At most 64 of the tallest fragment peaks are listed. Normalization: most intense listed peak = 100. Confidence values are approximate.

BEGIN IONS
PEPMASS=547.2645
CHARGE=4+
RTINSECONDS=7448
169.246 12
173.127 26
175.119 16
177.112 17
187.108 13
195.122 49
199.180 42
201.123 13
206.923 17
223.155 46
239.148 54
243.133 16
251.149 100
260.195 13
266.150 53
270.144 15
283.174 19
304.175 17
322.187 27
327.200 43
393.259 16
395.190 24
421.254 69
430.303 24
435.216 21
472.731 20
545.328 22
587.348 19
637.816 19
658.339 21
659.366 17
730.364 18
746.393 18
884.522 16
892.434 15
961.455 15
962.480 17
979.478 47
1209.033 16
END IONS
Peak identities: 260.195: y2 | 430.303: y4 | 545.328: y5 | 659.366: y6 | 746.393: y7 | 251.149: b2 | 322.187: b3 | 421.254: b4 | 472.731: b9 2+ | 304.175: b3-H2O | 223.155: a2 | 393.259: a4
Possible peptides:
#1 HLAVVDDGHFISC[+45.9877]SNDGLIK | 0.90
PTMs: methylthio (MMTS) blocking on C13; Precursor error: -0.3 ppm; Intensity explained: 37%; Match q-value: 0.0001; Protein match: Protein DOA1 (DOA1, P36037); Position in protein: 184-203; Protein's organism: Saccharomyces cerevisiae; Measured neutral mass: 2185.029 Da

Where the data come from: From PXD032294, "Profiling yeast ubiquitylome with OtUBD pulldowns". Derived from Saccharomyces cerevisiae. Sample conditions: material: whole cell lysate, affinity pulldown eluate; medium: YPD; time: mid-exponential phase. The proteins underwent trypsin digestion. Mass spectrometer used: Q Exactive.